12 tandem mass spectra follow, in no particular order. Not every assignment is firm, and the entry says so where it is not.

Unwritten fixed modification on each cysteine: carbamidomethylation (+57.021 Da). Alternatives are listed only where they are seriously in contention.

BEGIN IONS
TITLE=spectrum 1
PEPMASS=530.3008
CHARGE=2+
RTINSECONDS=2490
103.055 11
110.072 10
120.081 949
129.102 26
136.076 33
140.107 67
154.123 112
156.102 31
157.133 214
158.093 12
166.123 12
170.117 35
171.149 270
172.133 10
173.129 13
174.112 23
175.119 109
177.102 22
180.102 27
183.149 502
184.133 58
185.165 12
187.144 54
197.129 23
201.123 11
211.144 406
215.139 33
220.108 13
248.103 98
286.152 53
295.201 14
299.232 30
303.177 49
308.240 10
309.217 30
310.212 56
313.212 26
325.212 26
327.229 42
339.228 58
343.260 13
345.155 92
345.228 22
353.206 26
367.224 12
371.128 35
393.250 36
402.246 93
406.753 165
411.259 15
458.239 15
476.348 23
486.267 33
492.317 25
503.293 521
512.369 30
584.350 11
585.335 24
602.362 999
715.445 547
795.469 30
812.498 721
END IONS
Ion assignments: {"y5": 602.362, "imm(F)": 120.081, "y7": 812.498, "y6": 715.445, "y4": 503.293, "internal PL-28": 183.149, "internal PL": 211.144, "y7^2+": 406.753, "y1": 175.119, "b2": 248.103, "y3": 402.246, "b3": 345.155, "internal PLV": 310.212, "y2-17": 286.152, "y2": 303.177, "y4-17": 486.267, "y7-17": 795.469, "y5-17": 585.335, "b4": 458.239, "internal PLVT": 411.259, "internal VT-28": 173.129, "a2": 220.108, "y1-17": 158.093, "internal VT": 201.123, "y5-18": 584.350}
Peptide matches:
  (+43.01)-GFPLVTVQR (very likely)
Intensity explained: 78%
Bonds covered: 7 of 8
From protein: Leucyl-cystinyl aminopeptidase (Lnpep, Q8C129)

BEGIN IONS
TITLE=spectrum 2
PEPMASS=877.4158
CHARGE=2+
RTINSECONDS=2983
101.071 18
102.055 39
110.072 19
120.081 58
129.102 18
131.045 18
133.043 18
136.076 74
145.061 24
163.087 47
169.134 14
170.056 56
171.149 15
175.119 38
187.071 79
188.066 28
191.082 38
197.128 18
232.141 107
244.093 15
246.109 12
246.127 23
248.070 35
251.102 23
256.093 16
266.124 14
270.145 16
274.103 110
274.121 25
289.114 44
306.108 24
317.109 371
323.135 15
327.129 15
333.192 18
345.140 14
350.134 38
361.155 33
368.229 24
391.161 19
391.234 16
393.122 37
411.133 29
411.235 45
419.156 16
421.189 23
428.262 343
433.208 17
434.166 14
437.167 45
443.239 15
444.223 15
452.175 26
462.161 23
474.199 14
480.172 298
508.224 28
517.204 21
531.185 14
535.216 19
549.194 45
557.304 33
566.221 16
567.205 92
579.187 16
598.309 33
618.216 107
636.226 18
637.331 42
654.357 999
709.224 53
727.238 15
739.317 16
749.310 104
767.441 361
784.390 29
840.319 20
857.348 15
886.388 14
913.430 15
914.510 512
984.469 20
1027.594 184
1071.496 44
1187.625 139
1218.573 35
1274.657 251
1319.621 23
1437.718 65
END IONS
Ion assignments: {"y6": 654.357, "y8": 914.510, "b3": 317.109, "y7": 767.441, "y4": 428.262, "b4": 480.172, "y11": 1274.657, "y9": 1027.594, "y10": 1187.625, "y2": 232.141, "b5": 567.205, "internal GE": 187.071, "imm(Y)": 136.076, "y12": 1437.718, "imm(F)": 120.081, "b2-18": 170.056, "b6-18": 709.224, "y4-17": 411.235, "internal GEYS": 437.167, "b5-18": 549.194, "a3": 289.114, "y6-17": 637.331, "imm(E)": 102.055, "y1": 175.119, "internal GEY": 350.134, "internal YSC-18": 393.122, "internal SC": 248.070, "internal SCI": 361.155, "y5": 557.304, "internal YSC": 411.133, "b2": 188.066, "internal SCIF": 508.224, "a4": 452.175, "internal CI": 274.121, "b4-18": 462.161, "internal YS": 251.102, "internal CI-28": 246.127, "internal CIF": 421.189, "b7": 840.319, "internal PV": 197.128, "imm(C(cam))": 133.043, "b1": 131.045, "b6": 727.238, "internal PV-28": 169.134}
Peptide matches:
  (+43.01)-SGEYSCIFLPEPVGR (very likely)
Intensity explained: 81%
Bonds covered: 13 of 14
From protein: Basigin (Bsg, P18572)

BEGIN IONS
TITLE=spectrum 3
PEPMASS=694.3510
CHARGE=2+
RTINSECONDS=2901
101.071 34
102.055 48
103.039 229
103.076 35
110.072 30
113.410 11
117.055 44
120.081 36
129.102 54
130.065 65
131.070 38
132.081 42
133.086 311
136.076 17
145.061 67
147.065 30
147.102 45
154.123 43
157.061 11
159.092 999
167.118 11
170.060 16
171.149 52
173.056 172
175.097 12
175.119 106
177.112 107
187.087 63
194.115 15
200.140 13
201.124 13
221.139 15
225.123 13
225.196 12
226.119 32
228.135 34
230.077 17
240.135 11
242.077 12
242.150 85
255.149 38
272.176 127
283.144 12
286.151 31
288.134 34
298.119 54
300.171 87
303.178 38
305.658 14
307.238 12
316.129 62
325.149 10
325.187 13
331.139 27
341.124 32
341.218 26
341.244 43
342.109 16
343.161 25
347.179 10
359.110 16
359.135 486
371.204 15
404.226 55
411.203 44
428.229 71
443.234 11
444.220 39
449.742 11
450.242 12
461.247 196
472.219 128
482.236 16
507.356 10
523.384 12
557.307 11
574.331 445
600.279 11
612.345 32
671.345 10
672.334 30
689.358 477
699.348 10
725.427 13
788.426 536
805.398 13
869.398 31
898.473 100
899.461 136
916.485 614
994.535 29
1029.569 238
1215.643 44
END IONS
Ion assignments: {"imm(W)": 159.092, "y8": 916.485, "y7": 788.426, "b2": 359.135, "y6": 689.358, "y5": 574.331, "y9": 1029.569, "y4": 461.247, "b1": 173.056, "y8-17": 899.461, "b3": 472.219, "internal WL-28": 272.176, "y1": 175.119, "y8-18": 898.473, "internal WL": 300.171, "internal LQ": 242.150, "internal WLQ": 428.229, "a1": 145.061, "y3": 404.226, "imm(E)": 102.055, "y10": 1215.643, "a3": 444.220, "y2": 303.178, "imm(Q)": 101.071, "internal QV": 228.135, "b2-18": 341.124, "y2-17": 286.151, "y6-17": 672.334, "a2": 331.139, "internal LQV": 341.218, "internal QVD": 343.161, "internal QV-28": 200.140, "y8-18^2+ iso1": 450.242, "y5-17": 557.307, "y8-18^2+": 449.742, "b4": 600.279, "y4-18": 443.234, "b5": 699.348, "y6-18": 671.345}
Peptide matches:
  (+43.01)-EWLQVDLGTQR (very likely)
Intensity explained: 74%
Bonds covered: 10 of 10
From protein: Lactadherin (Mfge8, P21956)

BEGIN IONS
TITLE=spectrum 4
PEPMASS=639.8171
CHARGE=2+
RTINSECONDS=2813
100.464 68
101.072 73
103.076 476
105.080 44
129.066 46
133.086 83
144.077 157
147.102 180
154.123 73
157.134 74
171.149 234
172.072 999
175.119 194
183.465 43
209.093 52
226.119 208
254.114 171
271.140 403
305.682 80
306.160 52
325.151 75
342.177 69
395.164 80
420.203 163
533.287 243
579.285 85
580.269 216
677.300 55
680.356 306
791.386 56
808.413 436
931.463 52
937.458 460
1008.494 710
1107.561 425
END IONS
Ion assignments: {"b1": 172.072, "y8": 1008.494, "y7": 937.458, "y6": 808.413, "y9": 1107.561, "b2": 271.140, "y5": 680.356, "y4": 533.287, "y1": 175.119, "b2-17": 254.114, "y3": 420.203, "a1": 144.077, "b3-17": 325.151, "imm(Q)": 101.072, "b3": 342.177, "y6-17": 791.386, "y2": 306.160}
Peptide matches:
  (+43.01)-QVAEQFLNMR (likely)

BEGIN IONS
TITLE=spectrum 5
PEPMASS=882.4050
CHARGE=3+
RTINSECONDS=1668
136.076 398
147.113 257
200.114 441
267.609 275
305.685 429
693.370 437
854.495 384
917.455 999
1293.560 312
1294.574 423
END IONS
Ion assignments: {"y8": 917.455, "b1": 200.114, "b6": 693.370, "b10 iso1": 1294.574, "imm(Y)": 136.076, "b10": 1293.560, "y1": 147.113}
Peptide matches:
  (+43.01)-RPPGLEYCYNPSHNPEEQLSSK (long shot)

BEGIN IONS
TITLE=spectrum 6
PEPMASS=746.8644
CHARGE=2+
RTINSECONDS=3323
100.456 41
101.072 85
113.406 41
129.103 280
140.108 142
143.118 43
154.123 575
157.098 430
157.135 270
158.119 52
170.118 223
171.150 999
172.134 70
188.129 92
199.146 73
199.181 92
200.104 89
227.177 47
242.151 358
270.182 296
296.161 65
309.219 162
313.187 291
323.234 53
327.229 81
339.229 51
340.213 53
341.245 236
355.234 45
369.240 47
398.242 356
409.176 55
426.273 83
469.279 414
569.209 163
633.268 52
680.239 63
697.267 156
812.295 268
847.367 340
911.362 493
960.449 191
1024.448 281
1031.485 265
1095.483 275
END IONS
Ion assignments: {"y7": 911.362, "b1": 157.098, "b4": 469.279, "b3": 398.242, "y7-64": 847.367, "b2": 270.182, "internal LQA": 313.187, "y8": 1024.448, "a1": 129.103, "y9": 1095.483, "y6": 812.295, "y9-64": 1031.485, "y8-64": 960.449, "y4": 569.209, "y5": 697.267, "imm(Q)": 101.072, "internal LQAI": 426.273, "y5-17": 680.239, "y3": 409.176, "y5-64": 633.268}
Peptide matches:
  (+43.01)-LLQAIVDQCM(+15.99)DK (very likely)
Intensity explained: 55%
Bonds covered: 9 of 11
From protein: Serine palmitoyltransferase 1 (Sptlc1, O35704)

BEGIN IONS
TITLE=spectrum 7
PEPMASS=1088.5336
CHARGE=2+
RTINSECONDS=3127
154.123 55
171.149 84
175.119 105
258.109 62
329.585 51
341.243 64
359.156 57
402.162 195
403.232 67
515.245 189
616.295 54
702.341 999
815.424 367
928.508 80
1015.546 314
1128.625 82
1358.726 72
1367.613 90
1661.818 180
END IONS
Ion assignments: {"y6": 702.341, "y7": 815.424, "y9": 1015.546, "b3": 402.162, "b4": 515.245, "y15": 1661.818, "y1": 175.119, "y10": 1128.625, "y8": 928.508, "y12": 1358.726, "y3": 403.232, "internal EQ": 258.109, "b5": 616.295}
Peptide matches:
  (+43.01)-TEQLTDSTEISLLPSDIDR (very likely)
Intensity explained: 87%
Bonds covered: 11 of 18
From protein: Glycerol-3-phosphate dehydrogenase, mitochondrial (Gpd2, Q64521)

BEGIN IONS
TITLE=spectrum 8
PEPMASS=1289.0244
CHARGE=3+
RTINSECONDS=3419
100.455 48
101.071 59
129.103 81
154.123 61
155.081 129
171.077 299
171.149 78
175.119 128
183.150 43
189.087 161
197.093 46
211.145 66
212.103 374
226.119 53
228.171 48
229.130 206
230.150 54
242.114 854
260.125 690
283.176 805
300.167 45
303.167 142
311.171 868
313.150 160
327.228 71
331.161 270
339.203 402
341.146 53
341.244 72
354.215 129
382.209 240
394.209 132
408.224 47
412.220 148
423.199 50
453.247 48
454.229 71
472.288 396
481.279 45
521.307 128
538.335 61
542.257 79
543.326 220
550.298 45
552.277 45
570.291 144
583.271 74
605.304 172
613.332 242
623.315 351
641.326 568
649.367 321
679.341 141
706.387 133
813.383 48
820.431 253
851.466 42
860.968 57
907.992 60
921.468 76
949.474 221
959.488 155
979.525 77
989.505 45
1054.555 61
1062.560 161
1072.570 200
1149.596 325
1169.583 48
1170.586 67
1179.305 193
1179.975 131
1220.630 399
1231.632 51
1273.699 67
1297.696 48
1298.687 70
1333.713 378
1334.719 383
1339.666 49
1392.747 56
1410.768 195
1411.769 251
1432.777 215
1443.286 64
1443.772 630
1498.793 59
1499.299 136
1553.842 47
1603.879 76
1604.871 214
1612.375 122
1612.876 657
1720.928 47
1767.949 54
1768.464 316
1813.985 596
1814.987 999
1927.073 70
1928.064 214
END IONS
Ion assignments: {"internal PGGV": 311.171, "b3-18": 242.114, "b3": 260.125, "y29^2+": 1612.876, "y26^2+": 1443.772, "b8": 641.326, "internal PLQ": 339.203, "y11": 1220.630, "y4": 472.288, "y12 iso1": 1334.719, "y12": 1333.713, "internal PGG": 212.103, "b8-18": 623.315, "y10": 1149.596, "b2-18": 171.077, "b4": 331.161, "y7": 820.431, "a8": 613.332, "y8": 949.474, "y5": 543.326, "y13": 1432.777, "y18": 1928.064, "b2": 189.087, "y9": 1062.560, "b4-18": 313.150, "a4": 303.167, "internal PLQPQD": 679.341, "y27-18^2+ iso1": 1499.299, "y6": 706.387, "internal PG": 155.081, "y1": 175.119, "internal PGGVPL": 521.307, "b7": 542.257, "b11": 979.525, "internal PQDLE": 583.271, "internal PQDL": 454.229, "y23^2+": 1273.699, "internal PL": 211.145, "y17^2+": 907.992, "imm(Q)": 101.071, "y27-18^2+": 1498.793, "internal TK": 230.150, "y33^2+": 1767.949, "internal PQD": 341.146, "internal QP": 226.119, "internal PGGVP": 408.224, "internal PL-28": 183.150, "b10": 851.466}
Peptide matches:
  TSAAPGGVPLQPQDLEFTKLPN(+0.98)GLVIASLENYAPLSR (likely)

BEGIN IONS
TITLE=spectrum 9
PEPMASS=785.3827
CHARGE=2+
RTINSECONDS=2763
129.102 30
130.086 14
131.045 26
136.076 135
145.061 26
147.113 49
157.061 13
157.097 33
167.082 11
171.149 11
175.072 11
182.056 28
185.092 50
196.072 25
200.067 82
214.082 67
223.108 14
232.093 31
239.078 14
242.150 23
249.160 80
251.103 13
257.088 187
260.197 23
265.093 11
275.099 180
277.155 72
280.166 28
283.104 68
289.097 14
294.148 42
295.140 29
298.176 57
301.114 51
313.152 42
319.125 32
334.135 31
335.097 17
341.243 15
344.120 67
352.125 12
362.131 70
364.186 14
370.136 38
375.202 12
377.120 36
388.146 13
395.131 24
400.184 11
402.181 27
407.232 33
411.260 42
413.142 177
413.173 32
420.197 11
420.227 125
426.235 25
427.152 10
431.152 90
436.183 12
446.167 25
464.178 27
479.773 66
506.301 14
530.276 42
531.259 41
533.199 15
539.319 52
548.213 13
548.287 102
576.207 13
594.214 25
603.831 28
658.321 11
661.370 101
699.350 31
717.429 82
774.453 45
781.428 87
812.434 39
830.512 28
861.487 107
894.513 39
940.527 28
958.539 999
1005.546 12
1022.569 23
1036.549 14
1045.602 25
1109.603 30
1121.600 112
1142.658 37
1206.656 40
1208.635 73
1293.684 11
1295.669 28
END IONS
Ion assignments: {"y8": 958.539, "b3-18": 257.088, "b3": 275.099, "imm(Y)": 136.076, "y3": 420.227, "y9": 1121.600, "y7": 861.487, "y4": 548.287, "y5": 661.370, "b5-18": 431.152, "b2-18": 200.067, "y10": 1208.635, "b4": 362.131, "internal SGS-18": 214.082, "b4-18": 344.120, "y8^2+": 479.773, "internal PSL": 298.176, "internal PSLLQ": 539.319, "internal PS": 185.092, "y1": 147.113, "y6": 774.453, "y4-18": 530.276, "internal PSLL": 411.260, "y4-17": 531.259, "internal PS-28": 157.097, "internal SGSS": 319.125, "internal PSLLQC": 699.350, "internal SGS": 232.093, "a4": 334.135, "y1-18": 129.102, "internal PSL-18": 280.166, "y8-18": 940.527, "y11": 1295.669, "internal LQC": 402.181, "b1": 131.045, "internal SG": 145.061, "b6-18": 594.214, "internal LQ": 242.150, "y2": 260.197, "y1-17": 130.086, "internal SY-28": 223.108, "internal QC": 289.097, "internal SS-18": 157.061, "internal SY": 251.103, "internal PS-18": 167.082, "internal SS": 175.072}
Peptide matches:
  (+43.01)-SSGSSYPSLLQCLK (very likely)
Intensity explained: 69%
Bonds covered: 12 of 13
From protein: Trypsin (P00761)

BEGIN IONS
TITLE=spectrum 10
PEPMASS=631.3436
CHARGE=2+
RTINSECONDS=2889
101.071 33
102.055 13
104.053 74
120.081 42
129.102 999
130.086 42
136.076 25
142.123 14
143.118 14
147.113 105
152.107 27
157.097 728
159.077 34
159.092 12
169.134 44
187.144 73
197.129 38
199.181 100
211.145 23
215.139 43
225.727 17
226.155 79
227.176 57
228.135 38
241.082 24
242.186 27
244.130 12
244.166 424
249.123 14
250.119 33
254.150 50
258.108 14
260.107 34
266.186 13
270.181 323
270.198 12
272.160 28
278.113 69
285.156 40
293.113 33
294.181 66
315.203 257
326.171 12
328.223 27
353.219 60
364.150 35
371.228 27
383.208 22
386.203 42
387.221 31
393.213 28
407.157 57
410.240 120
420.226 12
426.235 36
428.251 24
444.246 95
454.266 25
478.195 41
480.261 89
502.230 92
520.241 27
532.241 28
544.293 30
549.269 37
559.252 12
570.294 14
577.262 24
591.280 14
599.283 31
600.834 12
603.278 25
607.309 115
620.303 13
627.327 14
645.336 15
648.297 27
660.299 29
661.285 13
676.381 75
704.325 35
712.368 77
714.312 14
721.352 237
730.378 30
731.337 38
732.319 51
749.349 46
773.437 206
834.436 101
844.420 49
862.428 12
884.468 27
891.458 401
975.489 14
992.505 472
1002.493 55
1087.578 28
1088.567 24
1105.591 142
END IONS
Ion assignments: {"a1": 129.102, "b1": 157.097, "y9": 992.505, "y2": 244.166, "y8": 891.458, "b2": 270.181, "y3": 315.203, "y6": 721.352, "y10": 1105.591, "b4-18": 410.240, "y5": 607.309, "y1": 147.113, "y7": 834.436, "y4": 444.246, "y2-18": 226.155, "internal LT-28": 187.144, "internal NY": 278.113, "b3-18": 353.219, "internal NYE": 407.157, "internal LTG-18": 254.150, "internal LT": 215.139, "internal TGLN": 386.203, "y1-17": 130.086, "internal NYEA": 478.195, "internal GLN": 285.156, "internal LN": 228.135, "internal LT-18": 197.129, "y4-18": 426.235, "y6-17": 704.325, "internal YEA": 364.150, "internal TG": 159.077, "internal YE": 293.113, "internal NY-28": 250.119, "y10-18^2+": 544.293, "internal LTG": 272.160, "y10-18": 1087.578, "a2": 242.186, "b3": 371.228, "internal LNYE": 520.241, "imm(Y)": 136.076, "b4": 428.251, "y10-17": 1088.567, "imm(E)": 102.055}
Peptide matches:
  (+43.01)-ILTGLNYEAPK (very likely)
Intensity explained: 74%
Bonds covered: 10 of 10
From protein: Sterol-4-alpha-carboxylate 3-dehydrogenase, decarboxylating (Nsdhl, Q9R1J0)

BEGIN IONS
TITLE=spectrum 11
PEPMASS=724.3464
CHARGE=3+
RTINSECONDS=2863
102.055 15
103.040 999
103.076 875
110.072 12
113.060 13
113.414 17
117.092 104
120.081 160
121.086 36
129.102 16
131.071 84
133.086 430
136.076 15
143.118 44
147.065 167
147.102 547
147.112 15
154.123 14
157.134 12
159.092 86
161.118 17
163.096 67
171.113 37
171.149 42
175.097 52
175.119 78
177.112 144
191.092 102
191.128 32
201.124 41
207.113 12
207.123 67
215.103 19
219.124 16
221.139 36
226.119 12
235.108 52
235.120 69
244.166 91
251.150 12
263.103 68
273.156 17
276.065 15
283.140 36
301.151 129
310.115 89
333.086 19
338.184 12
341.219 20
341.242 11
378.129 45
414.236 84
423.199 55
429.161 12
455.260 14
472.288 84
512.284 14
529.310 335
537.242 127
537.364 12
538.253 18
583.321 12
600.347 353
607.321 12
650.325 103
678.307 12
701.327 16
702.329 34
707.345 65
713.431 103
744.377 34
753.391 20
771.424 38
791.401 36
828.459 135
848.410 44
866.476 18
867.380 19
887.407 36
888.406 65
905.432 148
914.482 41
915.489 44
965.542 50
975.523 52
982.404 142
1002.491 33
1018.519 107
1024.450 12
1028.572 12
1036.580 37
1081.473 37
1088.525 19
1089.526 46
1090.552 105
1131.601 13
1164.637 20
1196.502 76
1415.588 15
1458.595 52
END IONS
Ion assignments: {"y6": 600.347, "y5": 529.310, "imm(F)": 120.081, "b8": 982.404, "y8": 828.459, "b4": 537.242, "y10": 1090.552, "y7": 713.431, "b5": 650.325, "b2": 310.115, "y4": 472.288, "y1": 175.119, "b10": 1196.502, "b6": 707.345, "b3": 423.199, "b12": 1458.595, "y9": 975.523, "internal DFD": 378.129, "b9": 1081.473, "imm(F) iso1": 121.086, "internal INL": 341.219, "internal GCD": 333.086, "b7": 867.380, "imm(E)": 102.055, "y5-17": 512.284, "y4-17": 455.260, "internal AGP": 226.119, "imm(H)": 110.072, "y6-17": 583.321}
Peptide matches:
  (+43.01)-EHINLGCDVDFDIAGPSIR (very likely)
Intensity explained: 29%
Bonds covered: 15 of 18
From protein: Non-selective voltage-gated ion channel VDAC1 (Vdac1, Q60932)

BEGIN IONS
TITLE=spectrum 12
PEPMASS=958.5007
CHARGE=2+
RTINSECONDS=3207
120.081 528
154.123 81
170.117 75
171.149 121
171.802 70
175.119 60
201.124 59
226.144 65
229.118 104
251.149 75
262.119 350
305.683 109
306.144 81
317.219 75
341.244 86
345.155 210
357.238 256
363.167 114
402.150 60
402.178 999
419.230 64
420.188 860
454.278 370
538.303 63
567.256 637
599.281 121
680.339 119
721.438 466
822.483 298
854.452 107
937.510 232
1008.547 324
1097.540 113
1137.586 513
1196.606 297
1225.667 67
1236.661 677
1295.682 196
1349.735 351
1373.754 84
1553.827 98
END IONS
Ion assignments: {"b4-18": 402.178, "b4": 420.188, "y12": 1236.661, "b5": 567.256, "imm(F)": 120.081, "y11": 1137.586, "y7": 721.438, "y4": 454.278, "y13": 1349.735, "b2": 262.119, "y10": 1008.547, "y8": 822.483, "y9": 937.510, "b3-18": 345.155, "b6": 680.339, "b3": 363.167, "internal VE": 229.118, "y15": 1553.827, "internal FTG": 306.144, "y3": 317.219, "internal IH": 251.149, "internal TGFI": 419.230, "internal VE-28": 201.124}
Peptide matches:
  (+43.01)-AFTGFIVEADTPGIHIGK (very likely)
Intensity explained: 79%
Bonds covered: 12 of 17
From protein: Medium-chain specific acyl-CoA dehydrogenase, mitochondrial (Acadm, P45952)

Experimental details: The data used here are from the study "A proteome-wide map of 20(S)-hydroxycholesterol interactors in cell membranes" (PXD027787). The biological material was derived from Mus musculus. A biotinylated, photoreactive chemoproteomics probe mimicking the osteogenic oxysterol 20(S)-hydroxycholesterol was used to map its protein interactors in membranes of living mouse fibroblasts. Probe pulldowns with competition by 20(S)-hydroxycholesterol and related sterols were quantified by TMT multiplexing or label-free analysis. Biotinylated probe pulldowns from NIH3T3 cell lysates; on-bead reduction, alkylation and trypsin digestion; C18 stage-tip desalting; TMT6/TMT10 labelling or label-free; Orbitrap Eclipse with real-time search and Q Exactive HF. Recorded for this sample: strain: NIH3T3; material: cell lysate; extract: biotinylated 20(S)-hydroxycholesterol probe pulldown. Protease: trypsin. Fragmented using HCD.